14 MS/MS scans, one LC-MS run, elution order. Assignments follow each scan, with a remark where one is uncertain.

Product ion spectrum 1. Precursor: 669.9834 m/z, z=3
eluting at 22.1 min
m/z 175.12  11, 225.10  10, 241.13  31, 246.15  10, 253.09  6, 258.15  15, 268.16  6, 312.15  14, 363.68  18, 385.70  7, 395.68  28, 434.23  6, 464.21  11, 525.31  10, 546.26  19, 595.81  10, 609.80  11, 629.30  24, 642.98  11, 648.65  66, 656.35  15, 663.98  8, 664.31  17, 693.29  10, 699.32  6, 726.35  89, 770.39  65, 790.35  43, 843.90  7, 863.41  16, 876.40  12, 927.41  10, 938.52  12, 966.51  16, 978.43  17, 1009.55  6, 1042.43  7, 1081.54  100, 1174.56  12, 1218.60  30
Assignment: TRPVAMNPVDHPM[Oxidation]GGGE[Methyl]GR - 90%
Observed mass: 2006.928 Da
What each peak is: y1 = 175.12; internal-DH-CO = 225.10; b2-NH3 = 241.13; internal-DH = 253.09; b2 = 258.15; internal-PVA = 268.16; internal-PVD = 312.15; y8-CH4SO++ = 363.68; b7++ = 385.70; y8++ = 395.68; b8++ = 434.23; y9++ = 464.21; b5 = 525.31; y6 = 546.26; b11++ = 609.80; y7-CH4SO = 629.30; parent-CH4SO+++ = 648.65; b6 = 656.35; parent-H2O+++ = 663.98; parent-NH3+++ = 664.31; y7 = 693.29; y8-CH4SO = 726.35; b7 = 770.39; y8 = 790.35; y9-CH4SO = 863.41; y9 = 927.41; a9 = 938.52; b9 = 966.51; y10-CH4SO = 978.43; y10 = 1042.43; b10 = 1081.54; y12-CH4SO = 1174.56; b11 = 1218.60

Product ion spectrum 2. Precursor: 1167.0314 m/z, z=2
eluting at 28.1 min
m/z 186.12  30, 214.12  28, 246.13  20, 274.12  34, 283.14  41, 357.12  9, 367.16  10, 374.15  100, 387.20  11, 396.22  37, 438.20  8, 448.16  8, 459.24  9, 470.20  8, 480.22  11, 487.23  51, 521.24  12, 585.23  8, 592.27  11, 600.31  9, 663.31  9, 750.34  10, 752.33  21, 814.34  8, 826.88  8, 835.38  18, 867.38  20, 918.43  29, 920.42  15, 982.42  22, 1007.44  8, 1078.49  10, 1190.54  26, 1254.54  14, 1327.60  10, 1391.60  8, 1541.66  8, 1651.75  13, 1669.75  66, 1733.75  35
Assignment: NVC[Carbamidomethyl]LIPSSAHGTNPASAAM[Oxidation]AGM[Dioxidation]K - 85%; else something else - 15%
Observed mass: 2332.048 Da
What each peak is: a2 = 186.12; b2 = 214.12; internal-C[Carbamidomethyl]L-CO = 246.13; internal-C[Carbamidomethyl]L = 274.12; internal-NPA = 283.14; b3-NH3 = 357.12; y3 = 367.16; b3 = 374.15; internal-C[Carbamidomethyl]LI = 387.20; y4 = 438.20; a4 = 459.24; b4-NH3 = 470.20; internal-PSSAH = 480.22; b4 = 487.23; y5-CH4SO = 521.24; y5 = 585.23; y6-CH4SO = 592.27; b5 = 600.31; y7-CH4SO = 663.31; y8-CH4SO = 750.34; y8 = 814.34; y18-CH4SO++ = 835.38; y18++ = 867.38; y10-CH4SO = 918.43; y10 = 982.42; y13-CH4SO = 1190.54; y13 = 1254.54; y14-CH4SO = 1327.60; y14 = 1391.60; y18-CH4SO = 1669.75; y18 = 1733.75

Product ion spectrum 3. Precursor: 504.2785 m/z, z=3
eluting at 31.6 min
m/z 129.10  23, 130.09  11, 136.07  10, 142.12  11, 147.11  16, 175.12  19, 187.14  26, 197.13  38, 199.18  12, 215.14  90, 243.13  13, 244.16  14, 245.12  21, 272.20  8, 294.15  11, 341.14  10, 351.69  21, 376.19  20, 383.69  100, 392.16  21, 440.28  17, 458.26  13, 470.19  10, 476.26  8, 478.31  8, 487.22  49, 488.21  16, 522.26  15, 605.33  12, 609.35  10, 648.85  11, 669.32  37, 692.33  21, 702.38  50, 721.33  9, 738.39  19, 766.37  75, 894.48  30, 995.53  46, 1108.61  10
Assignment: LTSTITGVEMFR[Dimethyl]K - 85%; else something else - 15%
Observed mass: 1509.814 Da
What each peak is: y1-H2O = 129.10; y1-NH3 = 130.09; y1 = 147.11; a2 = 187.14; b2-H2O = 197.13; b2 = 215.14; y3 = 478.31; y10++ = 605.33; y4 = 609.35; y11++ = 648.85; y5 = 738.39; y7 = 894.48; y8 = 995.53; y9 = 1108.61

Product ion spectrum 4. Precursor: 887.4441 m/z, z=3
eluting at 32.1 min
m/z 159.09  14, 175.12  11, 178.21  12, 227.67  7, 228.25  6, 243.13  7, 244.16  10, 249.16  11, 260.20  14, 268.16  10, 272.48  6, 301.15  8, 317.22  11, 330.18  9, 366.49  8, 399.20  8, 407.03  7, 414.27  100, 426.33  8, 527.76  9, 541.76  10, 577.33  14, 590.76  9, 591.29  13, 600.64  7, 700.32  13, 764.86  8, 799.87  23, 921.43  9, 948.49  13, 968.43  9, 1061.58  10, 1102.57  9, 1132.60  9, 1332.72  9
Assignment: KAFWHSTSHVM[Oxidation]AQALEELYPGIK picked at isotope +1 - 90%
Observed mass: 2659.310 Da (M+1 peak)
What each peak is: imm W = 159.09; internal-LE = 243.13; y2 = 260.20; internal-PGI = 268.16; y3 = 317.22; b3-NH3 = 330.18; y4 = 414.27; b9++ = 541.76; y5 = 577.33; b10++ = 591.29; b12++ = 700.32; b14++ = 799.87; y8 = 948.49; y9 = 1061.58

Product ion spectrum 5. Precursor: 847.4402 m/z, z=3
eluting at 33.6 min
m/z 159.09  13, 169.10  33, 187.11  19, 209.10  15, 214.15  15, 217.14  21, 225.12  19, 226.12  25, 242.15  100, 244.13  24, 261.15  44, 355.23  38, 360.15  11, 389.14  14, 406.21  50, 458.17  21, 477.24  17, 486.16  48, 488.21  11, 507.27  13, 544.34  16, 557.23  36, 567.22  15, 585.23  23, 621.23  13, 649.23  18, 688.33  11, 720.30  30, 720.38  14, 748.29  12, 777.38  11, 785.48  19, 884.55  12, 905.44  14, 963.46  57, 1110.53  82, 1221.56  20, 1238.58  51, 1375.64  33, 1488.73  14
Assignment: IQIMIDKGM[Oxidation]DN[Deamidated]DKHVLQGLINK - 85%; else something else - 15%
Observed mass: 2539.299 Da
What each peak is: a2 = 214.15; b2-NH3 = 225.12; b2 = 242.15; y2-NH3 = 244.13; y2 = 261.15; b3 = 355.23; internal-MID = 360.15; y5 = 544.34; y7 = 785.48; y8 = 884.55

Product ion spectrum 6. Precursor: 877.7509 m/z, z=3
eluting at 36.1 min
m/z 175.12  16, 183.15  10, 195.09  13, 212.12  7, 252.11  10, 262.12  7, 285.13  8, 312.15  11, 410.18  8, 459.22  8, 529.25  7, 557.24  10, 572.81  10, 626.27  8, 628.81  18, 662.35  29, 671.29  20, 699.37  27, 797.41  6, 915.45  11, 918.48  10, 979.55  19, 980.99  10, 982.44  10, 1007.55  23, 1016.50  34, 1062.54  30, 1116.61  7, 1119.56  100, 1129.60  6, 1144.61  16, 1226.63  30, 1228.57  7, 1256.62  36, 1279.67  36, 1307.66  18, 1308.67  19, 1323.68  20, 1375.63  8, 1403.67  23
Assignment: FNTGHNPVDFVFHGGSGSTLEE[Methyl]IR - 20%; else FNTGHNPVDFVFHGGSGSTLE[Methyl]EIR - 20%; else something else - 60%
The doubt is over which residue is modified.
Observed mass: 2630.231 Da
What each peak is, taking the likeliest candidate: y1 = 175.12; internal-GH = 195.09; internal-HN = 252.11; b2 = 262.12; internal-FH = 285.13; internal-PVD = 312.15; internal-NTGH = 410.18; internal-PVDF = 459.22; a5 = 529.25; b5 = 557.24; y12++ = 628.81; b6 = 671.29; y8 = 918.48; y18++ = 980.99; b9 = 982.44; y10 = 1062.54; y11 = 1119.56; b11 = 1228.57; y12 = 1256.62; b12 = 1375.63; y13 = 1403.67

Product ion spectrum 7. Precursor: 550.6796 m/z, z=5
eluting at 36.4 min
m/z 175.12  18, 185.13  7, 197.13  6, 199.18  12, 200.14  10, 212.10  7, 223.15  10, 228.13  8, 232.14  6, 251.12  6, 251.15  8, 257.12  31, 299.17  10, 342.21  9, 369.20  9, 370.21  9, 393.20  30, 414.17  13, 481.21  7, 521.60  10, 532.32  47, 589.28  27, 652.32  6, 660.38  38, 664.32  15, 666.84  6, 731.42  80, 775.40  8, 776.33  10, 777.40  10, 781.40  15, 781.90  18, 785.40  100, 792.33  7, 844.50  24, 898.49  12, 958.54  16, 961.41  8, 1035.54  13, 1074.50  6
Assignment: MFRDPENALLPNW[Oxidation]LHIPVGYHGR picked at isotope +1 - 95%
Observed mass: 2748.362 Da (M+1 peak)
What each peak is: y1 = 175.12; y2 = 232.14; a2 = 251.12; internal-NAL = 299.17; y3 = 369.20; y7++ = 393.20; internal-PNW[Oxidation] = 414.17; b8++ = 481.21; y5 = 589.28; internal-PNW[Oxidation]LH = 664.32; b6 = 776.33; internal-PNW[Oxidation]LHI = 777.40; y13++ = 781.40; y13++ isotope = 781.90; y7 = 785.40; y8 = 898.49; b8 = 961.41; y9 = 1035.54; b9 = 1074.50

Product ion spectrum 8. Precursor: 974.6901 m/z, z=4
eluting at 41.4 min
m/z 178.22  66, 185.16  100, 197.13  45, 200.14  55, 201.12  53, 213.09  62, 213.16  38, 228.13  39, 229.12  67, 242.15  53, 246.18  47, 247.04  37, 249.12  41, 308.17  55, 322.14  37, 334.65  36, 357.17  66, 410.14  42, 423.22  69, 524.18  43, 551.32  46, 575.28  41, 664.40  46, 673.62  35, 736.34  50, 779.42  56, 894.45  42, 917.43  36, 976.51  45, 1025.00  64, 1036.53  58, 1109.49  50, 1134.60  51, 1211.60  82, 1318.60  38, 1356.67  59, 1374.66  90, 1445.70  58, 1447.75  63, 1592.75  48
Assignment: VINDFM[Oxidation]IQGGDPDGN[Deamidated]GSGGPGFSFKDEFVDDLKFEK - 55%; else something else - 45%
Observed mass: 3894.731 Da
What each peak is: a2 = 185.16; b2 = 213.16; internal-DFM[Oxidation] = 410.14; y3 = 423.22; internal-NDFM[Oxidation] = 524.18; y4 = 551.32; y5 = 664.40; b6 = 736.34; y6 = 779.42; y7 = 894.45

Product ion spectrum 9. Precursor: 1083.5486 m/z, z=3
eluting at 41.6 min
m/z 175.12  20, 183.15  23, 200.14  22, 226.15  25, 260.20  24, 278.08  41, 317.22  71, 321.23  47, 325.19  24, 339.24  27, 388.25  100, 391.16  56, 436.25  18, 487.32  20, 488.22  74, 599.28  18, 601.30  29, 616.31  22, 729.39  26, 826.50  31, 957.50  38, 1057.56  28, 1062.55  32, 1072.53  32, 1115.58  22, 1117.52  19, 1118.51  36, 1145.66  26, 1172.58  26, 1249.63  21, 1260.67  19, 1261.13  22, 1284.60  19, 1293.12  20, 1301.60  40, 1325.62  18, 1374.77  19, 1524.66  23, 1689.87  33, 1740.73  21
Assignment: KPLNM[Dioxidation]ILDDGGDLTNM[Oxidation]VIDRYPELVAGIK - 90%
Observed mass: 3247.624 Da
What each peak is: b2 = 226.15; y2 = 260.20; internal-NM[Dioxidation] = 278.08; y3 = 317.22; b3-H2O = 321.23; internal-PLN = 325.19; b3 = 339.24; y4 = 388.25; internal-LNM[Dioxidation] = 391.16; b4-NH3 = 436.25; y5 = 487.32; internal-PLNM[Dioxidation] = 488.22; b5-NH3 = 599.28; internal-PLNM[Dioxidation]I = 601.30; b5 = 616.31; b6 = 729.39; y8 = 826.50; b8 = 957.50; b9 = 1072.53; y10 = 1145.66; b12 = 1301.60

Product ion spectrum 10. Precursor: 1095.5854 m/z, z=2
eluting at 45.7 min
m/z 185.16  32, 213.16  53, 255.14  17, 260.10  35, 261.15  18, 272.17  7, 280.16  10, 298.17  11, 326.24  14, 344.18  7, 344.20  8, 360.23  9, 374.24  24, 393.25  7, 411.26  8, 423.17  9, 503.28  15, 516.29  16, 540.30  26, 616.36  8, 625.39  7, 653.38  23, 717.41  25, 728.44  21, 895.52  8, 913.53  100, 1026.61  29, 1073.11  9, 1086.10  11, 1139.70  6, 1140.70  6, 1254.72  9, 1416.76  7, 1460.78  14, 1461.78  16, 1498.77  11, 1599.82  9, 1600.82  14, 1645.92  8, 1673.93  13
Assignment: LVMQYATEN[Deamidated]IIPVTLELGGK - 95%
Observed mass: 2189.156 Da
What each peak is: a2 = 185.16; b2 = 213.16; internal-MQ = 260.10; y3 = 261.15; internal-PVT-H2O = 280.16; internal-PVT = 298.17; internal-TLE = 344.18; b3 = 344.20; y4 = 374.24; internal-IPVT = 411.26; internal-MQY = 423.17; y5 = 503.28; internal-PVTLE = 540.30; y6 = 616.36; internal-PVTLEL = 653.38; y7 = 717.41; y9-H2O = 895.52; y9 = 913.53; y10 = 1026.61; y11 = 1139.70; y11 isotope = 1140.70; y12 = 1254.72

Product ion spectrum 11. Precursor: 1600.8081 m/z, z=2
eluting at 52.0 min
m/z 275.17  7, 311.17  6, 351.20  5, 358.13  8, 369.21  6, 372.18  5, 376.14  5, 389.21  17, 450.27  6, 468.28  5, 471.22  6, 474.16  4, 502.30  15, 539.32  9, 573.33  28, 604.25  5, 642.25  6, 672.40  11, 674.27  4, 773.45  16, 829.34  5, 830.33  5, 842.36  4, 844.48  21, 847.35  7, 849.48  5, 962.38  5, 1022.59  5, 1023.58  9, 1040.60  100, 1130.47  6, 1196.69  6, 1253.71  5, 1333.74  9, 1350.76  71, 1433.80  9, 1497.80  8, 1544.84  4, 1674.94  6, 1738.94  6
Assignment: SSNSIDGWDSVLSILQM[Oxidation]PGGVPVATVALNGAK picked at isotope +1 - 99%
Observed mass: 3199.602 Da (M+1 peak)
What each peak is: y3 = 275.17; internal-PGGV = 311.17; b4-H2O = 358.13; internal-PVAT = 369.21; y4-NH3 = 372.18; b4 = 376.14; y4 = 389.21; internal-PVATV = 468.28; b5-H2O = 471.22; internal-DGWD = 474.16; y5 = 502.30; internal-PVATVA = 539.32; y6 = 573.33; b6 = 604.25; y7 = 672.40; y8 = 773.45; b8-H2O = 829.34; b8-NH3 = 830.33; y9 = 844.48; b8 = 847.35; b9 = 962.38; y11-H2O = 1022.59; y11-NH3 = 1023.58; y11 = 1040.60; b11-H2O = 1130.47; y13 = 1196.69; y14 = 1253.71; y15-NH3 = 1333.74; y15 = 1350.76; y16-CH4SO = 1433.80; y16 = 1497.80; y18-CH4SO = 1674.94; y18 = 1738.94

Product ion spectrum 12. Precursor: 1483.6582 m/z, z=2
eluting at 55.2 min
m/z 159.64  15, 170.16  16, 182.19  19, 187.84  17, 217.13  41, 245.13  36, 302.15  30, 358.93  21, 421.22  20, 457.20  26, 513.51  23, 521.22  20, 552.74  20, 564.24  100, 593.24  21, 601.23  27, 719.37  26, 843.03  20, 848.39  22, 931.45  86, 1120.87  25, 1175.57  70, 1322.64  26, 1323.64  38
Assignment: [Delta:H(2)C(2)]-AFGFDLNGASM[Oxidation]ASDAFFPFPDC[Carbamidomethyl]VELAK - 40%; else something else - 60%
Observed mass: 2965.302 Da
What each peak is: a2 = 217.13; b2 = 245.13; b3 = 302.15; internal-PFPD = 457.20; b5 = 564.24; internal-PDC[Carbamidomethyl]VE = 601.23; y6 = 719.37; b8 = 848.39; y8 = 931.45; y10 = 1175.57; y11 = 1322.64; y11 isotope = 1323.64

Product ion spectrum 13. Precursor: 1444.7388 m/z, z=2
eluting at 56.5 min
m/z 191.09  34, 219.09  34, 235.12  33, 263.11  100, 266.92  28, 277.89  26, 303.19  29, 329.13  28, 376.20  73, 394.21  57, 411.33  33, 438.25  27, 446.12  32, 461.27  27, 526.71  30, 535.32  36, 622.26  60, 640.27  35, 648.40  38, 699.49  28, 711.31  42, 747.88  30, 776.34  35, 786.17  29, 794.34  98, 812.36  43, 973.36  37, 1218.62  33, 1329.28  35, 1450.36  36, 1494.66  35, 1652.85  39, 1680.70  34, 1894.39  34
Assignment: [Acetyl]-THLMDATPLTLGQEISGYAAQLAFGLK - 40%; else something else - 60%
Observed mass: 2887.463 Da
What each peak is: b2-H2O = 263.11; b3-H2O = 376.20; b3 = 394.21; y5 = 535.32; b5-H2O = 622.26; b5 = 640.27; y6 = 648.40; b6 = 711.31; b7-H2O = 794.34; b7 = 812.36; b11-H2O = 1218.62; y16 = 1652.85

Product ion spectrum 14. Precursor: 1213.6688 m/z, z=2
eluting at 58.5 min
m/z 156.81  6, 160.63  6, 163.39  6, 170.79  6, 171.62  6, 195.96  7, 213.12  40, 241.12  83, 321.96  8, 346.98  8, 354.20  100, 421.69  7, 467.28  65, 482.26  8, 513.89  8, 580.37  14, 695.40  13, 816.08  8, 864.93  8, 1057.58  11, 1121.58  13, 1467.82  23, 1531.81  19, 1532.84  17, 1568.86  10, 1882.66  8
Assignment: [Delta:H(2)C(2)]-DVLLLDVTPLSLGIETM[Oxidation]GGVLTK - 40%; else something else - 60%
Observed mass: 2425.323 Da
What each peak is: a2 = 213.12; b2 = 241.12; b3 = 354.20; b4 = 467.28; b5 = 580.37; b6 = 695.40; y11-CH4SO = 1057.58; y11 = 1121.58

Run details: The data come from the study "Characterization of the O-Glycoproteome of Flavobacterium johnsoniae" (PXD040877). Source species: Flavobacterium johnsoniae UW101. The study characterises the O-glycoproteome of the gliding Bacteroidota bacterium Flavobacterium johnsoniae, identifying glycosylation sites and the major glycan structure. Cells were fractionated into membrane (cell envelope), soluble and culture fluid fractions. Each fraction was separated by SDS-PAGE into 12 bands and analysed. Sample details: strain: UW101; material: soluble fraction; extract: SDS-PAGE gel bands, trypsin digest. Peptides were produced with trypsin as the protease. Acquisition was done on Orbitrap Fusion Lumos.